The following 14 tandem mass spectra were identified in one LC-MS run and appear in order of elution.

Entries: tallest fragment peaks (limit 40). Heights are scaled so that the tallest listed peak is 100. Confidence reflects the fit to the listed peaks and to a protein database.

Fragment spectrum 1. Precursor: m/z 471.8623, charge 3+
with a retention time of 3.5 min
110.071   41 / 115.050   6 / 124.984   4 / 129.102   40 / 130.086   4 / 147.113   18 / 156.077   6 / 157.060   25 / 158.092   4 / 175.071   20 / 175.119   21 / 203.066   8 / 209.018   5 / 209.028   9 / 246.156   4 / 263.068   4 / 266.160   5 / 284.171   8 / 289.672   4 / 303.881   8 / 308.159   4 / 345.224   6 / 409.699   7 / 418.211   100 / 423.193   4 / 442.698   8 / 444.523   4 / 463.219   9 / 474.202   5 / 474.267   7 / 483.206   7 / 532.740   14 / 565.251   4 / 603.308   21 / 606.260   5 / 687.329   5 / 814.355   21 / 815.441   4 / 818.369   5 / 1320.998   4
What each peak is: 147.113: y1 +K; 284.171: y2 +H; 687.329: y5 +HEH; 818.369: y6 +M; 483.206: y7²⁺ +M(+15.99); 532.740: y8²⁺ +V; 606.260: y9²⁺ +M(+15.99); 203.066: b2 +SD; 129.102: y1-H2O; 130.086: y1-NH3; 266.160: y2-H2O; 474.202: y7-H2O²⁺; 175.071: a2; 110.071: immonium H
Best hit: SDM(+15.99)VM(+15.99)MHEHHK (95%); alternatively SDM(+15.99)VMM(+15.99)HEHHK (5%)

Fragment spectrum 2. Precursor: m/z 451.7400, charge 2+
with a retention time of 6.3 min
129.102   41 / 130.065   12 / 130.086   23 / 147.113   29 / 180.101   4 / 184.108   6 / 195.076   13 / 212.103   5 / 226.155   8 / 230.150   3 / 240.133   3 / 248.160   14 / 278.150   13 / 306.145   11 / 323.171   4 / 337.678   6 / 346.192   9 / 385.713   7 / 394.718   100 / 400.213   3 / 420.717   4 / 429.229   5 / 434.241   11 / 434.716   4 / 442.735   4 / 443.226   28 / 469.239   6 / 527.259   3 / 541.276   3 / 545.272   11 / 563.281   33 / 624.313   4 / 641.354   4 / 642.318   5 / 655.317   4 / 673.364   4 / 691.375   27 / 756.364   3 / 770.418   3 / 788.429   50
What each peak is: 147.113: y1 +K; 248.160: y2 +T; 434.241: y3 +W; 563.281: y4 +E; 691.375: y5 +K; 346.192: y5²⁺; 788.429: y6 +P; 394.718: y6²⁺; 212.103: b2 +NP; 469.239: b4 +KE; 655.317: b5 +W; 756.364: b6 +T; 129.102: y1-H2O; 130.086: y1-NH3; 230.150: y2-H2O; 545.272: y4-H2O; 673.364: y5-H2O; 337.678: y5-NH3²⁺; 770.418: y6-H2O; 385.713: y6-H2O²⁺; 195.076: b2-NH3; 323.171: b3-NH3; 184.108: a2; 442.735: prec-H2O²⁺; 443.226: prec-NH3²⁺; 226.155: int. PK; 541.276: int. PKEW
Best hit: NPKEWTK (99%)

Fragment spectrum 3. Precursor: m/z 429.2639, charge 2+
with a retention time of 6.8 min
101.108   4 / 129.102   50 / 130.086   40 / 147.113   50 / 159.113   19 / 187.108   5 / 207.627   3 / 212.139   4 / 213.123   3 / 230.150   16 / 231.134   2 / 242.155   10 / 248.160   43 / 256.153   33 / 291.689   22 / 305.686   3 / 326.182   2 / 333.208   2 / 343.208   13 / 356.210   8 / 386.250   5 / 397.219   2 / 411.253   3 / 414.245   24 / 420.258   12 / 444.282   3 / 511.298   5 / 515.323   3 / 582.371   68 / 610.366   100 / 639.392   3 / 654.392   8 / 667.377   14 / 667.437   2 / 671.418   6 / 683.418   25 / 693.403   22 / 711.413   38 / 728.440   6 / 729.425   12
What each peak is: 147.113: y1 +K; 248.160: y2 +T; 444.282: y4 +PV; 515.323: y5 +A; 671.418: y6 +R; 187.108: b2 +SV; 343.208: b3 +R; 414.245: b4 +A; 207.627: b4²⁺; 511.298: b5 +P; 256.153: b5²⁺; 610.366: b6 +V; 305.686: b6²⁺; 711.413: b7 +T; 356.210: b7²⁺; 129.102: y1-H2O; 130.086: y1-NH3; 230.150: y2-H2O; 231.134: y2-NH3; 654.392: y6-NH3; 326.182: b3-NH3; 397.219: b4-NH3; 693.403: b7-H2O; 159.113: a2; 386.250: a4; 582.371: a6; 683.418: a7; 420.258: prec-H2O²⁺; 101.108: immonium K
Best hit: SVRAPVTK (99%)

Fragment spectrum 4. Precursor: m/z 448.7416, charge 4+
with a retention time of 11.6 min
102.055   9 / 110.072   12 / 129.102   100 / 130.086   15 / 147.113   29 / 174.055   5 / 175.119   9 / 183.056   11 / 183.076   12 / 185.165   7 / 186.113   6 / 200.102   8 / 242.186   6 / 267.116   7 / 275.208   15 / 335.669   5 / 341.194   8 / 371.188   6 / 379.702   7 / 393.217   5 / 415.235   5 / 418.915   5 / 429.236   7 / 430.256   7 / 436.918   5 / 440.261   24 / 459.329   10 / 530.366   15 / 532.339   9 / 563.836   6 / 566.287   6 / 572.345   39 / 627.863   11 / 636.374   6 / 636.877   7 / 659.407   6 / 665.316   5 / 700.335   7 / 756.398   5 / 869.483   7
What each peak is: 147.113: y1 +K; 275.208: y2 +K; 659.407: y6; 379.702: b7²⁺; 429.236: b8²⁺ +V; 129.102: y1-H2O; 130.086: y1-NH3; 335.669: b6-NH3²⁺; 371.188: b7-NH3²⁺; 102.055: immonium E
Best hit: KRPASM(+15.99)AVM(+15.99)EGDLVKK (90%)

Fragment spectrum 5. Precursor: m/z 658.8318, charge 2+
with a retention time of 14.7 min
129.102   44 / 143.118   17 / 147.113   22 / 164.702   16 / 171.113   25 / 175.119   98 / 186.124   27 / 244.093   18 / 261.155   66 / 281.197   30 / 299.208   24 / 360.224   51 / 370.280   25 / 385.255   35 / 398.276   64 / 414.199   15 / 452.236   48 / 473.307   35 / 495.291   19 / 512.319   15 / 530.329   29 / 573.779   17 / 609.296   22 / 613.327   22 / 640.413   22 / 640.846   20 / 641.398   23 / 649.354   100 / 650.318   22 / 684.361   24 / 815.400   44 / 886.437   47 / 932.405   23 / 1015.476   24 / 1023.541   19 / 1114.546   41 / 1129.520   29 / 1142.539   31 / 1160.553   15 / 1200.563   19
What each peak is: 175.119: y1 +R; 385.255: y3 +PI; 452.236: y7²⁺; 573.779: y9²⁺ +NE; 609.296: y10²⁺ +A; 171.113: b2 +VA; 414.199: b4 +NE; 932.405: b8; 1142.539: b10 +PI; 684.361: y5-NH3; 815.400: y6-NH3; 886.437: y7-NH3; 1015.476: y8-NH3; 1129.520: y9-NH3; 1200.563: y10-NH3; 143.118: a2; 1114.546: a10; 650.318: prec-NH3²⁺; 244.093: int. NE
Best hit: VANEAMC(+57.02)RPIR (99%)

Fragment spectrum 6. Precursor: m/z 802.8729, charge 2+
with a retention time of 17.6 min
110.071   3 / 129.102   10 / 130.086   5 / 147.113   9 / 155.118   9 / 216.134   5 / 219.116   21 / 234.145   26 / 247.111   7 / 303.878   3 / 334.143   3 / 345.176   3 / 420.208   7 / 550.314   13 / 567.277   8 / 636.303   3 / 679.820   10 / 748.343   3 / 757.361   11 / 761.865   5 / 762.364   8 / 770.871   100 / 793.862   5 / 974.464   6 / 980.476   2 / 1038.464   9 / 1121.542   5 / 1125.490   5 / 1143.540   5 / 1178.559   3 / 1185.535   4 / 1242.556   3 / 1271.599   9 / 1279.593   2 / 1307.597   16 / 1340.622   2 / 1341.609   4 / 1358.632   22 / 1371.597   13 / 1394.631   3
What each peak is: 147.113: y1 +K; 234.145: y2 +S; 420.208: y4 +GE; 567.277: y5 +F; 980.476: y8 +RQE; 1143.540: y9 +Y; 1271.599: y11 +GA; 636.303: y11²⁺; 1358.632: y12 +S; 679.820: y12²⁺; 247.111: b2 +M(+15.99)V; 334.143: b3 +S; 1038.464: b9; 1185.535: b10 +F; 1242.556: b11 +G; 1371.597: b12 +E; 129.102: y1-H2O; 130.086: y1-NH3; 216.134: y2-H2O; 345.176: y3-H2O; 1340.622: y12-H2O; 1341.609: y12-NH3; 974.464: b9-CH4SO; 1121.542: b10-CH4SO; 1178.559: b11-CH4SO; 1307.597: b12-CH4SO; 1394.631: b13-CH4SO; 219.116: a2; 770.871: prec-CH4SO²⁺; 793.862: prec-H2O²⁺
Best hit: M(+15.99)VSGAYRQEFGESK (99%)

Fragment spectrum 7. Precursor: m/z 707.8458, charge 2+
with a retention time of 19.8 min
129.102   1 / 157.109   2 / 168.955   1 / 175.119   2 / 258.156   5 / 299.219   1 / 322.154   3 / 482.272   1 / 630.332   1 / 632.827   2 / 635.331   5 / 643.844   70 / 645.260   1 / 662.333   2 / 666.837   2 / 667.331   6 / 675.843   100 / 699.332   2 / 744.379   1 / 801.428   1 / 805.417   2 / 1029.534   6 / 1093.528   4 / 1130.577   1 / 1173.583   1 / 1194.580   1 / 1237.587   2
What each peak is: 175.119: y1 +R; 322.154: y2 +M(+15.99); 801.428: b7; 1093.528: b9 +YE; 157.109: y1-H2O; 258.156: y2-CH4SO; 805.417: y7-CH4SO; 1194.580: y10-CH4SO; 482.272: b4-CH4SO; 1029.534: b9-CH4SO; 675.843: prec-CH4SO²⁺; 699.332: prec-NH3²⁺
Best hit: RM(+15.99)IEGVVYEM(+15.99)R (90%)

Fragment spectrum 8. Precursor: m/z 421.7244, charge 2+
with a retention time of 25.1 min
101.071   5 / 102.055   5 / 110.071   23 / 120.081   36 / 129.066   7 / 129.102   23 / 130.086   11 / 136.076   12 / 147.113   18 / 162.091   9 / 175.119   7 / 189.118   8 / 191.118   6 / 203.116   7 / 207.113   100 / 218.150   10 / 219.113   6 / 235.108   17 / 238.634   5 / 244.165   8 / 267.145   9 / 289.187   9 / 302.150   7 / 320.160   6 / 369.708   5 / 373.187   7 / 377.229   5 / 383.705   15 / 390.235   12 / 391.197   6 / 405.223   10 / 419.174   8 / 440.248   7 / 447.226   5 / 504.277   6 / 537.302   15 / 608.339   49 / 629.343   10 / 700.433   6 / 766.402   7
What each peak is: 147.113: y1 +K; 218.150: y2 +A; 289.187: y3 +A; 390.235: y4 +T; 537.302: y5 +F; 608.339: y6 +A; 235.108: b2 +SF; 129.102: y1-H2O; 130.086: y1-NH3; 207.113: a2; 191.118: int. FA-CO; 219.113: int. FA; 302.150: int. AFT-H2O; 320.160: int. AFT; 391.197: int. AFTA; 120.081: immonium F
Best hit: SFAFTAAK (99%)

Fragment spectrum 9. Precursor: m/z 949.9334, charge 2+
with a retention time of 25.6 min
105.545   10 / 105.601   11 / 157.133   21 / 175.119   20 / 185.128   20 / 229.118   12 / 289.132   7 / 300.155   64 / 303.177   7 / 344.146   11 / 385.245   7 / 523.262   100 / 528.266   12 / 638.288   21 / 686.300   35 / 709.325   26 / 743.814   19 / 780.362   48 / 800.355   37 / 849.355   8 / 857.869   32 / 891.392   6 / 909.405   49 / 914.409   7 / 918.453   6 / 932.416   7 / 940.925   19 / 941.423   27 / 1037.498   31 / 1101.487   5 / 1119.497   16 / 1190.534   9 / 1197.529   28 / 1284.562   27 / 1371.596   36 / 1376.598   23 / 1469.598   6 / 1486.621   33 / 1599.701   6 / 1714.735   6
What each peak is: 175.119: y1 +R; 303.177: y2 +Q; 523.262: y4 +GY; 638.288: y5 +D; 709.325: y6 +A; 780.362: y7 +A; 909.405: y8 +E; 1037.498: y9 +K; 1197.529: y10 +C(+57.02); 1284.562: y11 +S; 1371.596: y12 +S; 686.300: y12²⁺; 1486.621: y13 +D; 743.814: y13²⁺; 1599.701: y14 +L; 800.355: y14²⁺; 1714.735: y15 +D; 857.869: y15²⁺; 914.409: y16²⁺ +L; 185.128: b2 +AL; 300.155: b3 +D; 528.266: b5 +LD; 1119.497: b10; 1190.534: b11 +A; 1376.598: b13 +AD; 891.392: y8-H2O; 1469.598: y13-NH3; 849.355: y15-NH3²⁺; 1101.487: b10-H2O; 157.133: a2; 940.925: prec-H2O²⁺; 941.423: prec-NH3²⁺; 229.118: int. LD; 289.132: int. C(+57.02)K; 344.146: int. DLD
Best hit: ALDLDSSC(+57.02)KEAADGYQR (99%)

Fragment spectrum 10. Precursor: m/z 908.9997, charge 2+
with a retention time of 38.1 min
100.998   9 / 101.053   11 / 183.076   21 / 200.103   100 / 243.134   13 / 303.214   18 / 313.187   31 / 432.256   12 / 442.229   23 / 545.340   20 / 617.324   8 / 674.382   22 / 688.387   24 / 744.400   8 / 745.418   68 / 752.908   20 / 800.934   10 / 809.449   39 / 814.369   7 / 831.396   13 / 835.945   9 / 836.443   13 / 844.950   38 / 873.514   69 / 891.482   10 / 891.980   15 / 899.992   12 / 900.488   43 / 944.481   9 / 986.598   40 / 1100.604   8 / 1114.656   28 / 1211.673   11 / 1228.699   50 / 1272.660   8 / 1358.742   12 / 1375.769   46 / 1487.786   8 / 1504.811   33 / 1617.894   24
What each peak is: 303.214: y2 +RK; 432.256: y3 +E; 545.340: y4 +I; 674.382: y5 +E; 745.418: y6 +A; 873.514: y7 +K; 986.598: y8 +I; 1114.656: y9 +Q; 1228.699: y10 +N; 1375.769: y11 +F; 688.387: y11²⁺; 1504.811: y12 +E; 752.908: y12²⁺; 1617.894: y13 +L; 809.449: y13²⁺; 200.103: b2 +AQ; 313.187: b3 +L; 442.229: b4 +E; 831.396: b7 +FNQ; 944.481: b8 +I; 1272.660: b11 +KAE; 835.945: b14²⁺ +IER; 1211.673: y10-NH3; 1358.742: y11-NH3; 1487.786: y12-NH3; 744.400: y12-NH3²⁺; 800.934: y13-NH3²⁺; 183.076: b2-NH3; 814.369: b7-NH3; 899.992: prec-H2O²⁺; 900.488: prec-NH3²⁺; 243.134: int. LE; 836.443: b14²⁺ M+1
Best hit: AQLEFNQIKAEIERK (99%)

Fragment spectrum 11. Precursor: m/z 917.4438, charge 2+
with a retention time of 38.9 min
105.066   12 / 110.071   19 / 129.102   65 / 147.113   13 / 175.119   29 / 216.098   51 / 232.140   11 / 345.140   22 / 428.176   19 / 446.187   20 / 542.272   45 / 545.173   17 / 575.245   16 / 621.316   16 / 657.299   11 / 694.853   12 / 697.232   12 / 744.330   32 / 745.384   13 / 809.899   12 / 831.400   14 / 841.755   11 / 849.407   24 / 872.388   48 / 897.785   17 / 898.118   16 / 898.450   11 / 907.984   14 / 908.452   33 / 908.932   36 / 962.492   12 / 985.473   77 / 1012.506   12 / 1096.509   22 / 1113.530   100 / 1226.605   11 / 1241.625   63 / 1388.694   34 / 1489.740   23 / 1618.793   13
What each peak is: 175.119: y1 +R; 232.140: y2 +G; 542.272: y4 +FY; 657.299: y5 +D; 744.330: y6 +S; 872.388: y7 +Q; 985.473: y8 +L; 1113.530: y9 +Q; 1241.625: y10 +K; 621.316: y10²⁺; 1388.694: y11 +F; 694.853: y11²⁺; 1489.740: y12 +T; 1618.793: y13 +E; 809.899: y13²⁺; 216.098: b2 +SQ; 345.140: b3 +E; 446.187: b4 +T; 849.407: b7 +FKQ; 962.492: b8 +L; 1096.509: y9-NH3; 428.176: b4-H2O; 575.245: b5-H2O; 831.400: b7-H2O; 908.932: prec-NH3²⁺
Best hit: SQETFKQLQSDFYGR (99%)

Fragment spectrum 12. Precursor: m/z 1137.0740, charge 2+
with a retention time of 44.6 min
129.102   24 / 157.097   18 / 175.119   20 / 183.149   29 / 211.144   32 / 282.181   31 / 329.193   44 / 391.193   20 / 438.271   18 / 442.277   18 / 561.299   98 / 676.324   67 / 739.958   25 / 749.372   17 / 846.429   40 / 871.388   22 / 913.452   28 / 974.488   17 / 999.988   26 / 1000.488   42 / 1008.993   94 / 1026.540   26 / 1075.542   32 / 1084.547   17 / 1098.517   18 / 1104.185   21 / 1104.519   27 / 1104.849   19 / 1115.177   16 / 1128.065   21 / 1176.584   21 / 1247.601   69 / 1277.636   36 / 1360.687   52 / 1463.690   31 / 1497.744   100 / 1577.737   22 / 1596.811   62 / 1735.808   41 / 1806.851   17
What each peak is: 175.119: y1 +R; 329.193: y3 +PG; 442.277: y4 +L; 1084.547: y9; 1247.601: y10 +Y; 1360.687: y11 +L; 1497.744: y12 +H; 749.372: y12²⁺; 1596.811: y13 +V; 913.452: b8; 1026.540: b9 +L; 1128.065: prec-H2O²⁺
Best hit: SQTFNVVHLYQEQQELPGR (90%)

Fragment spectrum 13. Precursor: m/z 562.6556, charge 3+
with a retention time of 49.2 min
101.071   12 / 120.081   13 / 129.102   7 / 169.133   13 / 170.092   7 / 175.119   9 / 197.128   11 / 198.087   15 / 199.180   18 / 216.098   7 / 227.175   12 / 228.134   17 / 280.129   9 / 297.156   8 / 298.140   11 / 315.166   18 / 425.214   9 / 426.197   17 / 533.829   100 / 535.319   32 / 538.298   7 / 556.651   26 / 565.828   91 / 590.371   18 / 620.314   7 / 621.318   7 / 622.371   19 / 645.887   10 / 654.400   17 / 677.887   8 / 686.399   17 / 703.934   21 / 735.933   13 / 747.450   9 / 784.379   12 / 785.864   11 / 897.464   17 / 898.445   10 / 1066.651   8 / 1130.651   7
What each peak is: 175.119: y1 +R; 1130.651: y9; 565.828: y9²⁺; 622.371: y10²⁺ +I; 686.399: y11²⁺ +Q; 735.933: y12²⁺ +V; 216.098: b2 +QS; 315.166: b3 +V; 1066.651: y9-CH4SO; 533.829: y9-CH4SO²⁺; 590.371: y10-CH4SO²⁺; 654.400: y11-CH4SO²⁺; 677.887: y11-NH3²⁺; 703.934: y12-CH4SO²⁺; 198.087: b2-H2O; 297.156: b3-H2O; 298.140: b3-NH3; 425.214: b4-H2O; 426.197: b4-NH3; 538.298: b5-H2O; 101.071: a1; 556.651: prec-H2O³⁺; 169.133: int. PV-CO; 197.128: int. PV; 228.134: int. VQ; 120.081: immonium F
Best hit: QSVQIPVFVM(+15.99)IRPR (90%)

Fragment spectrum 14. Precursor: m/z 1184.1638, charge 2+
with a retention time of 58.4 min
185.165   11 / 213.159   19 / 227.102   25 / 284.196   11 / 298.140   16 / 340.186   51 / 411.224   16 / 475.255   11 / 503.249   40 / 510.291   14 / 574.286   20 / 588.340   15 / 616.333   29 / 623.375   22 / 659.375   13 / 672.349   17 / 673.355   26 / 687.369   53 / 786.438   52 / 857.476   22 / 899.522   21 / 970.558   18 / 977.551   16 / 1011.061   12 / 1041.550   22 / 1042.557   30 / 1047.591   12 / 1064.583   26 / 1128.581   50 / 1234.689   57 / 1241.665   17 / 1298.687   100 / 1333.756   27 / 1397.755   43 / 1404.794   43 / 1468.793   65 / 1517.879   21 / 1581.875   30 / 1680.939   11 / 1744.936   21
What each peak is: 672.349: y6; 1041.550: y10; 1128.581: y11 +S; 1241.665: y12 +I; 1298.687: y13 +G; 1397.755: y14 +V; 1468.793: y15 +A; 1581.875: y16 +I; 1744.936: y17 +Y; 1042.557: y20²⁺ +PEL; 213.159: b2 +IV; 284.196: b3 +A; 510.291: b5 +PE; 623.375: b6 +L; 786.438: b7 +Y; 899.522: b8 +I; 970.558: b9 +A; 977.551: y10-CH4SO; 1064.583: y11-CH4SO; 1234.689: y13-CH4SO; 1333.756: y14-CH4SO; 1404.794: y15-CH4SO; 1517.879: y16-CH4SO; 1680.939: y17-CH4SO; 185.165: a2; 227.102: int. PE; 298.140: int. APE; 340.186: int. PEL; 411.224: int. APEL; 503.249: int. PELY; 616.333: int. PELYI; 687.369: int. PELYIA
Best hit: IVAPELYIAVGISGAIQHLAGM(+15.99)K (99%)

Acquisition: The sample originates from Homo sapiens. The sample: material: right atrium biopsy; clinical group: mitral valve regurgitation; fraction: 7. Peptides were produced with trypsin as the protease. The instrument was Q Exactive, and the fragmentation method was HCD.